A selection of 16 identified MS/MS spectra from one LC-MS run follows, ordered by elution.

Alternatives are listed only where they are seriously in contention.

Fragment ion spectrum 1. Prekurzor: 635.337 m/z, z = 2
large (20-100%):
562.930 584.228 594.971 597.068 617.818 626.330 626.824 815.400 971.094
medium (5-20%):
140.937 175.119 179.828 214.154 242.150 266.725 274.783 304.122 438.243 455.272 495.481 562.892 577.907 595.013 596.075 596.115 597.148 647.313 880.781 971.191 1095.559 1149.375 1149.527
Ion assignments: y1 +R = 175.119; y7 = 647.313; y9 +PA = 815.400; b2 +QL = 242.150; b4 +GR = 455.272; b12 = 1095.559; b4-NH3 = 438.243; a2 = 214.154; p-H2O++ = 626.330; p-NH3++ = 626.824
Best match: QLGRPASAAGGER
ID confidence: high

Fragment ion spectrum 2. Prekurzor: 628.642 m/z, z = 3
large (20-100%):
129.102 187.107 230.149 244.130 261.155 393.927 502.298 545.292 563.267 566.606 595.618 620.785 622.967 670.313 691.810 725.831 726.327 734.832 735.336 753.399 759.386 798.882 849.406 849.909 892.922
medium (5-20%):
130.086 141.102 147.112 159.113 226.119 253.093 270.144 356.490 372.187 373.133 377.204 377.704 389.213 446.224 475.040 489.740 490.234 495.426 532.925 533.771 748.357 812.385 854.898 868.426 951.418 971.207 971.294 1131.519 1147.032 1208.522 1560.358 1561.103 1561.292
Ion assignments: y1 +K = 147.112; y2 +N = 261.155; y3 +Q = 389.213; y4 +I = 502.298; y6 +HN = 753.399; y6++ = 377.204; y7 +D = 868.426; y9++ +EQ = 563.267; y10++ +D = 620.785; y11++ +V = 670.313; y12++ +E = 734.832; y13++ +K = 798.882; y13+++ = 532.925; y14++ +T = 849.406; y14+++ = 566.606; y15++ +S = 892.922; y15+++ = 595.618; b2 +VS = 187.107; b5 +TKE = 545.292; b7 +VD = 759.386; b10 +EQD = 1131.519; b12++ +HN = 691.810; b13++ +I = 748.357; b14++ +Q = 812.385; y1-H2O = 129.102; y1-NH3 = 130.086; y2-NH3 = 244.130; y3-NH3 = 372.187; y8-H2O++ = 489.740; y8-NH3++ = 490.234; y12-H2O++ = 725.831; y12-NH3++ = 726.327; b3-H2O = 270.144; a2 = 159.113; p-NH3+++ = 622.967; internal TK = 230.149; internal DH = 253.093; internal DEQ = 373.133; internal STKE = 446.224; y12++ M+1 = 735.336; y14++ M+1 = 849.909
Best match: VSTKEVDEQDHNIQNK
ID confidence: very high

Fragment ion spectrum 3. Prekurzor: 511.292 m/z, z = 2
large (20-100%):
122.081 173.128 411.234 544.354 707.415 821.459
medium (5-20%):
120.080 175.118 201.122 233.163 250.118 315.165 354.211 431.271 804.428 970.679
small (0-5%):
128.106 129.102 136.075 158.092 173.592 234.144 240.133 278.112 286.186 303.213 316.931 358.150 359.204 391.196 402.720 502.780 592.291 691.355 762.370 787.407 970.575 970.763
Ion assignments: y1 +R = 175.118; y2 +K = 303.213; y3 +Q = 431.271; y4 +I = 544.354; y5 +Y = 707.415; y5++ = 354.211; y6 +N = 821.459; y6++ = 411.234; b2 +SI = 201.122; b3 +N = 315.165; y1-NH3 = 158.092; y2-NH3 = 286.186; y6-NH3 = 804.428; y6-NH3++ = 402.720; a2 = 173.128; p-NH3++ = 502.780; internal NY-CO = 250.118; internal NY = 278.112; internal INY = 391.196; imm(Y) = 136.075
Best match: SINYIQKR
ID confidence: very high

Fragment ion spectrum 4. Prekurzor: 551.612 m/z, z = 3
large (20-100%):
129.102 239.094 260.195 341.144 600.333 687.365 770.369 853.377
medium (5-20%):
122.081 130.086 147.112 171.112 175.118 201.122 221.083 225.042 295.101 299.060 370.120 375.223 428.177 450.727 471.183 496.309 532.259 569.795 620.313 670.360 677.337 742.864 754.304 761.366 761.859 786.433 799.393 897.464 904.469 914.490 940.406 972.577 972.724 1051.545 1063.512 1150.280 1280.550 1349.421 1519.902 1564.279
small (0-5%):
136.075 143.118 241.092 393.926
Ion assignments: y1 +K = 147.112; y2 +L = 260.195; y3 +D = 375.223; y5 +PQ = 600.333; y6 +S = 687.365; y7 +V = 786.433; y8 +Q = 914.490; y9 +H = 1051.545; y10++ +S = 569.795; y11++ +T = 620.313; y12++ +N = 677.337; y14++ +GE = 770.369; b2 +IG = 171.112; y1-H2O = 129.102; y1-NH3 = 130.086; y8-NH3 = 897.464; y14-H2O++ = 761.366; y14-NH3++ = 761.859; a2 = 143.118; internal PQD = 341.144; internal SPQD = 428.177
Best match: IGENTSHQVSPQDLK
ID confidence: very high

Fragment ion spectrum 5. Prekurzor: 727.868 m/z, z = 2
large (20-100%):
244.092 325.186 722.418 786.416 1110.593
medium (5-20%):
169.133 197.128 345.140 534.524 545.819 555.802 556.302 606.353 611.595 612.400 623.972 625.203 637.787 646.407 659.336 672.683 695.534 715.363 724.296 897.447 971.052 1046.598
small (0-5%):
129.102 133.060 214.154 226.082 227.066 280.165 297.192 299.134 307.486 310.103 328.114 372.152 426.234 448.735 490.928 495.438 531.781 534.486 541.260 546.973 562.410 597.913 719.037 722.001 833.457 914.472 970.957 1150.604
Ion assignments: y7 = 786.416; y8 +Q = 914.472; y10 +PV = 1110.593; y10++ = 555.802; b2 +DQ = 244.092; b3 +T = 345.140; b5 +PV = 541.260; y1-H2O = 129.102; y7-CH4SO = 722.418; y8-NH3 = 897.447; y10-CH4SO = 1046.598; b2-H2O = 226.082; b2-NH3 = 227.066; b3-NH3 = 328.114; internal PV-CO = 169.133; internal PV = 197.128; internal PVQ = 325.186; internal QTPV = 426.234; y10++ M+1 = 556.302
Best match: DQTPVQPPGM(ox)QLK
ID confidence: high

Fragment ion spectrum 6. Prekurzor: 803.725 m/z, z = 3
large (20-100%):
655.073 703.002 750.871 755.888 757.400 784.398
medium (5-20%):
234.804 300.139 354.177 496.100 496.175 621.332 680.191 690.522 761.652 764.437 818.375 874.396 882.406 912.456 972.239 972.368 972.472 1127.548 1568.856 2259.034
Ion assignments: y5 = 621.332; y6 +Y = 784.398; y7 +Q = 912.456; y9 +SQ = 1127.548; b6 = 757.400; y14-NH3++ = 818.375; y15-NH3++ = 882.406; internal QQP = 354.177
Best match: KMQIQQPQQGDSQQYFAQQK
ID confidence: high

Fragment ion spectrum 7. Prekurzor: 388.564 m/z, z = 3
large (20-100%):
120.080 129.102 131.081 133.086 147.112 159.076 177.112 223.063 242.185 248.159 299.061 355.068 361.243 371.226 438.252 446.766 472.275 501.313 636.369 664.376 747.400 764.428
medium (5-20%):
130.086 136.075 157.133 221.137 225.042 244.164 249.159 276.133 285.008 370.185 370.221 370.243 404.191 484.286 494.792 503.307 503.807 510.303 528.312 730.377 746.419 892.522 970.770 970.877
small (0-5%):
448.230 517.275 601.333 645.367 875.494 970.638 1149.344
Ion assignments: y1 +K = 147.112; y2 +T = 248.159; y3 +I = 361.243; y5 +FQ = 636.369; y6 +Q = 764.428; y7 +K = 892.522; y7++ = 446.766; y8++ +L = 503.307; b2 +SA = 159.076; b5 +LKQ = 528.312; y1-H2O = 129.102; y1-NH3 = 130.086; y4-NH3 = 472.275; y6-H2O = 746.419; y6-NH3 = 747.400; y7-NH3 = 875.494; y7-NH3++ = 438.252; y8-NH3++ = 494.792; b5-H2O = 510.303; a2 = 131.081; a3 = 244.164; internal LK = 242.185; internal QF = 276.133; internal LKQ = 370.243; internal QFQ = 404.191; internal QFQI = 517.275; imm(F) = 120.080; y8++ M+1 = 503.807
Best match: SALKQFQITK
ID confidence: very high

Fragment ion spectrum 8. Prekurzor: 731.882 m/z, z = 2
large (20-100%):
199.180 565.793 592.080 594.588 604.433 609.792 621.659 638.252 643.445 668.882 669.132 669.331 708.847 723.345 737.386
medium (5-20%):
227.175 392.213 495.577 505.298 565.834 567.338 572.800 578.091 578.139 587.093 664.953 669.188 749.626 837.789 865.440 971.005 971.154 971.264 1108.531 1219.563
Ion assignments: y4 = 392.213; y5 +L = 505.298; y7 +TM = 737.386; y8 +Q = 865.440; y10 +EN = 1108.531; b2 +IL = 227.175; y11-NH3 = 1219.563; y11-H2O++ = 609.792; a2 = 199.180
Best match: ILQENQTMLGTSK
ID confidence: very high

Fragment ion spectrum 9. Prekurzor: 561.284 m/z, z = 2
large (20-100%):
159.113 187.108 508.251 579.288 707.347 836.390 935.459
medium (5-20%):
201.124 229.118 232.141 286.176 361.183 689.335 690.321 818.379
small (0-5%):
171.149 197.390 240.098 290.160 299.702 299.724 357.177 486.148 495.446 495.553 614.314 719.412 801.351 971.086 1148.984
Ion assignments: y2 +GR = 232.141; y3 +E = 361.183; y4 +F = 508.251; y5 +A = 579.288; y6 +Q = 707.347; y7 +E = 836.390; y8 +V = 935.459; b2 +SV = 187.108; b3 +V = 286.176; b6 +EQA = 614.314; y6-H2O = 689.335; y6-NH3 = 690.321; y7-H2O = 818.379; a2 = 159.113; internal VE-CO = 201.124; internal VE = 229.118; internal VEQ = 357.177
Best match: SVVEQAFEGR
ID confidence: very high

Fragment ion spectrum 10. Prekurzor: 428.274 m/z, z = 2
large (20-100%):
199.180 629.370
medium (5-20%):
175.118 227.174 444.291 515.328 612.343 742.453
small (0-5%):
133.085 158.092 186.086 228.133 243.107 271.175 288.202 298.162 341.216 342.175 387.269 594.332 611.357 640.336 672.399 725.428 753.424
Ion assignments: y1 +R = 175.118; y2 +L = 288.202; y3 +V = 387.269; y4 +G = 444.291; y5 +A = 515.328; y6 +N = 629.370; y7 +I = 742.453; b2 +LI = 227.174; b3 +N = 341.216; y1-NH3 = 158.092; y2-NH3 = 271.175; y6-NH3 = 612.343; y7-NH3 = 725.428; a2 = 199.180; internal NA = 186.086; internal IN = 228.133; internal NAG = 243.107; internal NAGV = 342.175
Best match: LINAGVLR
ID confidence: very high

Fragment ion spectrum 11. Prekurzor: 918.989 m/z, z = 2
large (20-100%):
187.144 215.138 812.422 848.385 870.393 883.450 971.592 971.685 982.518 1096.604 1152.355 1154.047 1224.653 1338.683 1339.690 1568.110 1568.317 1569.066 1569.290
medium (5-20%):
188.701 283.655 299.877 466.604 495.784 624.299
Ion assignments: y7 = 883.450; y8 +V = 982.518; y10 +EL = 1224.653; y11 +N = 1338.683; b2 +TI = 215.138; a2 = 187.144; y11 M+1 = 1339.690
Best match: TIGQVNELVTTYQDKK
ID confidence: high

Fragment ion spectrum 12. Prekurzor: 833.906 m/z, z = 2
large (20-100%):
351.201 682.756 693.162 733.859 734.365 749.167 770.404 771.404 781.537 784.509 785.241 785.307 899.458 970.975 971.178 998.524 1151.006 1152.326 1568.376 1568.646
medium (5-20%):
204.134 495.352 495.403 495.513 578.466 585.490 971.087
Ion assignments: y2 +GK = 204.134; y3 +F = 351.201; y7 = 771.404; y8 +Q = 899.458; y9 +V = 998.524; y13++ = 733.859; y13++ M+1 = 734.365
Best match: AEPNEQVQGYTVFGK
ID confidence: high

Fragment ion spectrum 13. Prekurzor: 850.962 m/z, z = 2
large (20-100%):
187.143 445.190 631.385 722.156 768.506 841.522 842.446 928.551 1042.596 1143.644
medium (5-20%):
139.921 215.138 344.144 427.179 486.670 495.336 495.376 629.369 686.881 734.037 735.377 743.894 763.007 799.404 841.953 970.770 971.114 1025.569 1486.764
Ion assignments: y5 = 631.385; y7 +PI = 841.522; y8 +S = 928.551; y9 +N = 1042.596; y10 +T = 1143.644; y13++ +DDL = 743.894; b2 +TL = 215.138; b4 +DD = 445.190; y9-NH3 = 1025.569; y13-NH3++ = 735.377; b4-H2O = 427.179; a2 = 187.143; p-H2O++ = 841.953; p-NH3++ = 842.446; internal LDD = 344.144
Best match: TLDDLTNSPISQLKR
ID confidence: very high

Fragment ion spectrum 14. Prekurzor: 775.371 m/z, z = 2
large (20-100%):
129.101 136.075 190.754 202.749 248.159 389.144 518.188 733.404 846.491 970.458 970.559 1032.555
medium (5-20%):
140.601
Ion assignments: y2 +TK = 248.159; y6 = 733.404; y7 +I = 846.491; y9 +AD = 1032.555; b3 +(pyro)-QNY = 389.144; b4 +E = 518.188; y1-H2O = 129.101; imm(Y) = 136.075
Best match: (pyro)-QNYEADIKDLETK
ID confidence: high

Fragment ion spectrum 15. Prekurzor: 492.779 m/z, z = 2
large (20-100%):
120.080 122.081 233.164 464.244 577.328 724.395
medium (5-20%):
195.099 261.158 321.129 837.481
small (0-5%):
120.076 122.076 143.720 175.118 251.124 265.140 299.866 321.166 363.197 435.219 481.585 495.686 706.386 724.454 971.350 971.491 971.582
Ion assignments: y1 +R = 175.118; y3 +TS = 363.197; y4 +T = 464.244; y5 +L = 577.328; y6 +F = 724.395; y7 +L = 837.481; b2 +FL = 261.158; y6-H2O = 706.386; a2 = 233.164; imm(F) = 120.080
Best match: FLFLTTSR
ID confidence: very high

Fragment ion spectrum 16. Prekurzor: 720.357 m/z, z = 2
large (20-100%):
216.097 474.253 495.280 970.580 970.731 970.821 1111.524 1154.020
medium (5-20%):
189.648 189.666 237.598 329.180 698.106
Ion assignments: y4 = 474.253; y9 = 1111.524; b2 +TN = 216.097; b3 +L = 329.180
Best match: TNLFEDFVPTEK
ID confidence: high

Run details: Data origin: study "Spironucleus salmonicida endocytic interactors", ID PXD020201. Taxon: Spironucleus salmonicida. Native anti-HA co-immunoprecipitation from wild-type and HA-CHC transgenic S. salmonicida trophozoites without cross-linking; SDS-PAGE, Instant blue staining, in-gel trypsin digestion; label-free LC-MS/MS on Orbitrap Fusion Lumos; Scaffold spectral-count filtering. Experimental condition: extract: native anti-HA co-immunoprecipitation eluate. For digestion, trypsin was used. Measured on Orbitrap Fusion Lumos.